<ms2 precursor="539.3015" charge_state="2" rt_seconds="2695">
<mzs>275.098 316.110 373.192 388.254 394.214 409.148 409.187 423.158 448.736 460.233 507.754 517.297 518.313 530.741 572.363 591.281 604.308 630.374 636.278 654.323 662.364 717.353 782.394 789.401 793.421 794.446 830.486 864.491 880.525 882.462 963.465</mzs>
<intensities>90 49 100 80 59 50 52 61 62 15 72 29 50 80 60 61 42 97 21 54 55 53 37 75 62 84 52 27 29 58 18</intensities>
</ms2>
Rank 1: GGVAYIEIQK
Posterior probability: 90%
Mods: none | Molecular formula: C49H80N12O15 | Mass error: +1.7 ppm | Intensity explained: 13% | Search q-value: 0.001 | From protein: Hypothetical lipoprotein (Fjoh_2679, A5FGG2) | Location: 94-103 | Measured neutral mass: 1076.588 Da
Identified fragments: y3 (388.25) | y4 (517.30) | y5 (630.37) | y7 (864.49)

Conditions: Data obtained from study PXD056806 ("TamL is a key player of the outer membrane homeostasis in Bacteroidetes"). Sample: Flavobacterium johnsoniae. Protease for the digest: trypsin. MS used: timsTOF Pro.